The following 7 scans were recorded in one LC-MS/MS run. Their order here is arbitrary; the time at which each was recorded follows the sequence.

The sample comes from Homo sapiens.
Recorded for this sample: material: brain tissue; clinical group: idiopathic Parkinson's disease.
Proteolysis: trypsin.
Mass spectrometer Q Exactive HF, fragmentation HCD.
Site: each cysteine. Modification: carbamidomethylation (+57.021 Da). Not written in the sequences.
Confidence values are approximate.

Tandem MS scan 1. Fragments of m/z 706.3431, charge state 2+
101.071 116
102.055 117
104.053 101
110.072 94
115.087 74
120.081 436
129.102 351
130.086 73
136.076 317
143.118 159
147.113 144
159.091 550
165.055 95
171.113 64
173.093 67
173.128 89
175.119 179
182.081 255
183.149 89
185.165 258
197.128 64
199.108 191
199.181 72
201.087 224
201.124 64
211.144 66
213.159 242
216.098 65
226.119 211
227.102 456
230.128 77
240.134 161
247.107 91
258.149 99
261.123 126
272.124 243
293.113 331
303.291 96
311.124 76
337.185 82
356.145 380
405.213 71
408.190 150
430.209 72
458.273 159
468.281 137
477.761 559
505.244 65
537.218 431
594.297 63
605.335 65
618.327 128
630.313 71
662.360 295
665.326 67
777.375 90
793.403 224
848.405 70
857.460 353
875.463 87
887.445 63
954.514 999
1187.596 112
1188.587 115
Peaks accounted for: 182.081 y1 +Y | 311.124 y2 +E | 537.218 y4 +PE | 258.149 b2 +EK | 665.326 b5 +PYF | 875.463 b7 +PI | 293.113 y2-H2O | 240.134 b2-H2O | 337.185 b3-H2O | 857.460 b7-H2O | 954.514 b8-H2O | 477.761 b8-H2O^2 | 102.055 a1 | 356.145 int. PEE | 408.190 int. PYF | 505.244 int. PYFP | 618.327 int. PYFPI | 120.081 immonium F | 136.076 immonium Y
Peptide matches:
1) EKPYFPIPEEY [almost certain, 99%]
tR = 134.8 min

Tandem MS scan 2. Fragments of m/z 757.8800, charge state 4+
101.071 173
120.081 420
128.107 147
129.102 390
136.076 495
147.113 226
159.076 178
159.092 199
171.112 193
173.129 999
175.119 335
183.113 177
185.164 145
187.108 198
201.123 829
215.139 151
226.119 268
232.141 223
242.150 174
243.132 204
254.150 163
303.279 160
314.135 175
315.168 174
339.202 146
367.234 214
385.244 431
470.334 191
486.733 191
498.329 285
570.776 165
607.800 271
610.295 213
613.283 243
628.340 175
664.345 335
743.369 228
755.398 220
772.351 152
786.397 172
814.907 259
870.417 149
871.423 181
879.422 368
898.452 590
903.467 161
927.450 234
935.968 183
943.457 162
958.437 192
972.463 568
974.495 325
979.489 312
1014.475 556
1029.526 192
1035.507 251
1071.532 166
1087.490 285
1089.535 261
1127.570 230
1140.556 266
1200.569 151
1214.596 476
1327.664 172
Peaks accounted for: 175.119 y1 +R | 232.141 y2 +G | 755.398 y6 | 870.417 y7 +D | 927.450 y8 +G | 1014.475 y9 +S | 1127.570 y10 +L | 1214.596 y11 +S | 607.800 y11^2 | 1327.664 y12 +I | 664.345 y12^2 | 814.907 y15^2 +DSV | 879.422 y16^2 +E | 935.968 y17^2 +I | 979.489 y18^2 +S | 943.457 y27^3 | 201.123 b2 +VT | 786.397 b8 | 972.463 b10 +AD | 486.733 b10^2 | 1071.532 b11 +V | 183.113 b2-H2O | 254.150 b3-H2O | 613.283 b6-NH3 | 1140.556 b12-H2O | 570.776 b12-H2O^2 | 173.129 a2 | 171.112 int. VA | 187.108 int. VS | 215.139 int. IE-CO | 243.132 int. IE | 315.168 int. ADK
Peptide matches:
1) VTADKDGVADVSIEDSVISLSGDHCIIGR [almost certain, 99%]
tR = 151.2 min

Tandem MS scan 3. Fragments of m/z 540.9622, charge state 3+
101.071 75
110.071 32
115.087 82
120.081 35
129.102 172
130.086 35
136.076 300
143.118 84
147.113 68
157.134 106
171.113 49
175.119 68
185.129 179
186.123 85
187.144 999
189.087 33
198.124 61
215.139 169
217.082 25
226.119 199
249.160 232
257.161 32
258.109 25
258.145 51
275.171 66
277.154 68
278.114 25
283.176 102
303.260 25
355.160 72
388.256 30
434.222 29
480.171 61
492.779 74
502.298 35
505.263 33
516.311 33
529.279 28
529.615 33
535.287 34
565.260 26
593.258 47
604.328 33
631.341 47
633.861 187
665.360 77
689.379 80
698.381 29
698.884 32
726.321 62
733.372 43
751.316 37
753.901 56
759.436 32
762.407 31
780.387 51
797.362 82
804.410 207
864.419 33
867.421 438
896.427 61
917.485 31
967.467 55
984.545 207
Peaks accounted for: 175.119 y1 +R | 516.311 y4 +EVL | 631.341 y5 +D | 759.436 y6 +K | 984.545 y8 +PQ | 492.779 y8^2 | 633.861 y11^2 +PGK | 698.381 y12^2 +E | 762.407 y13^2 +Q | 226.119 b2 +PQ | 355.160 b3 +E | 689.379 y12-H2O^2 | 753.901 y13-NH3^2 | 198.124 a2 | 535.287 p-NH3^3 | 283.176 int. PGK | 101.071 immonium Q | 698.884 y12^2 13C
Peptide matches:
1) PQEPGKPQKDEVLR [almost certain, 99%]
tR = 57.2 min

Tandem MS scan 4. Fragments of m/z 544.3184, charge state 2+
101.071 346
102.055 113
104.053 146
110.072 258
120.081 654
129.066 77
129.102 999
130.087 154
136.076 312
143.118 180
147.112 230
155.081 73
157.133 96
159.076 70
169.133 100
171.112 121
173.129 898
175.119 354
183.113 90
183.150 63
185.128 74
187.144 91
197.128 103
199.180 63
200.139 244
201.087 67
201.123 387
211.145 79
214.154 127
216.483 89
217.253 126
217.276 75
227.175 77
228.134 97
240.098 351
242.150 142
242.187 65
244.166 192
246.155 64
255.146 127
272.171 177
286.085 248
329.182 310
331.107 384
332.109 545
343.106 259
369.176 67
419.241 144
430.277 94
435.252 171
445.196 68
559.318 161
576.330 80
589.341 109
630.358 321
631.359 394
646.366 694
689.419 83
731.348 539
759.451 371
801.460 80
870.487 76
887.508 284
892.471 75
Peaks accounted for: 175.119 y1 +R | 272.171 y2 +P | 419.241 y3 +F | 589.341 y5 +GL | 646.366 y6 +G | 759.451 y7 +I | 887.508 y8 +Q | 201.123 b2 +SI | 329.182 b3 +Q | 255.146 y2-NH3 | 870.487 y8-NH3 | 183.113 b2-H2O | 173.129 a2 | 228.134 int. IGG | 101.071 immonium Q | 120.081 immonium F
Peptide matches:
1) SIQIGGLFPR [almost certain, 99%]
tR = 136.3 min

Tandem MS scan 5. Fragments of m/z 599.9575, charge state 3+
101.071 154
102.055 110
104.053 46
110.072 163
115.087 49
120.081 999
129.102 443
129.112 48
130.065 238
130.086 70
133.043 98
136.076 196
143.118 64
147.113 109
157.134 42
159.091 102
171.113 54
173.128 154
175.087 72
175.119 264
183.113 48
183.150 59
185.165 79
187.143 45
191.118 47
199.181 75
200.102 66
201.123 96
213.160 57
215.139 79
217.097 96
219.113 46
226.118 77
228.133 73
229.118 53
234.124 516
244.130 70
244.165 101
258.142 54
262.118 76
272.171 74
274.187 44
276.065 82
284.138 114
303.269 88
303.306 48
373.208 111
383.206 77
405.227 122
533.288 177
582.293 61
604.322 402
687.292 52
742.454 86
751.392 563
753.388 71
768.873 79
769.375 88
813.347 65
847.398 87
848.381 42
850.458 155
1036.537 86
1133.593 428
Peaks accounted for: 175.119 y1 +R | 274.187 y2 +V | 405.227 y3 +M | 533.288 y4 +Q | 604.322 y5 +A | 751.392 y6 +F | 850.458 y7 +V | 1036.537 y8 +W | 1133.593 y9 +P | 768.873 y12^2 +CDK | 262.118 b2 +NF | 234.124 a2 | 191.118 int. FA-CO | 200.102 int. AQ | 219.113 int. FA | 244.130 int. DK | 276.065 int. CD | 284.138 int. PW | 383.206 int. PWV | 101.071 immonium Q | 104.053 immonium M | 120.081 immonium F | 129.112 immonium R | 133.043 immonium C(cam) | 159.091 immonium W | 769.375 y12^2 13C
Peptide matches:
1) NFCDKPWVFAQMVR [almost certain, 99%]
tR = 150.0 min

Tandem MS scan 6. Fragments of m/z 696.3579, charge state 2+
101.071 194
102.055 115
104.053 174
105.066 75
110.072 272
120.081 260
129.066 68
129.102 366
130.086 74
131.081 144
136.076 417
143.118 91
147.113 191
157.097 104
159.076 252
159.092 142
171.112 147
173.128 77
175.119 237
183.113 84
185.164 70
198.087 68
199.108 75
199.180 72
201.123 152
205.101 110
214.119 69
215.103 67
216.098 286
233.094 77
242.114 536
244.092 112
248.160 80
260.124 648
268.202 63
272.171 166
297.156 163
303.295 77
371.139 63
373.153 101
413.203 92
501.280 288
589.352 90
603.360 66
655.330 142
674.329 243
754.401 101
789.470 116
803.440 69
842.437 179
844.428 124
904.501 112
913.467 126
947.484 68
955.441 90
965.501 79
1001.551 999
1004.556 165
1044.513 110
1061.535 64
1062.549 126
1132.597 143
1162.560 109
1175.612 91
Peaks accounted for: 147.113 y1 +K | 248.160 y2 +T | 589.352 y5 +LEV | 904.501 y8 +TDV | 1001.551 y9 +P | 501.280 y9^2 | 1132.597 y10 +M | 159.076 b2 +SA | 260.124 b3 +T | 129.102 y1-H2O | 130.086 y1-NH3 | 242.114 b3-H2O | 373.153 b4-H2O | 131.081 a2 | 413.203 int. PTDV | 655.330 int. PTDVLE | 102.055 immonium E | 104.053 immonium M
Peptide matches:
1) SATMPTDVLEVTK [almost certain, 99%]
tR = 109.7 min

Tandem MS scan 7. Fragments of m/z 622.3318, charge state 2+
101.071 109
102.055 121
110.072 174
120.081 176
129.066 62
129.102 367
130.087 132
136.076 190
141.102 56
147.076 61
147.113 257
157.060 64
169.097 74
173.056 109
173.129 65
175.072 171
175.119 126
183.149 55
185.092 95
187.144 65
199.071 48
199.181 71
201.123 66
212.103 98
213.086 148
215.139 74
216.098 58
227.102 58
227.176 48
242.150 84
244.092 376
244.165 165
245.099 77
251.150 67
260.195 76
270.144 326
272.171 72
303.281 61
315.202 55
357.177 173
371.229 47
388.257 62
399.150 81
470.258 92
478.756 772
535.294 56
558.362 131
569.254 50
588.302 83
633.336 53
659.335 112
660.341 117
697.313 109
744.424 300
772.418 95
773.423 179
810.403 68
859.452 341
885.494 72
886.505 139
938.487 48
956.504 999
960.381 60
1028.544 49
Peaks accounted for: 147.113 y1 +K | 260.195 y2 +L | 388.257 y3 +Q | 558.362 y5 +GL | 744.424 y7 +GE | 859.452 y8 +N(+0.98) | 956.504 y9 +P | 478.756 y9^2 | 535.294 y10^2 +L | 175.072 b2 +SS | 129.102 y1-H2O | 130.087 y1-NH3 | 371.229 y3-NH3 | 938.487 y9-H2O | 157.060 b2-H2O | 270.144 b3-H2O | 147.076 a2 | 173.056 int. N(+0.98)G | 173.129 int. SL-CO | 185.092 int. PN(+0.98)-CO | 201.123 int. SL | 213.086 int. PN(+0.98) | 242.150 int. LQ | 244.092 int. GEG | 357.177 int. GEGL | 399.150 int. PN(+0.98)GE | 569.254 int. PN(+0.98)GEGL | 101.071 immonium Q | 102.055 immonium E
Peptide matches:
1) SSLPN(+0.98)GEGLQLK [almost certain, 99%]
tR = 91.4 min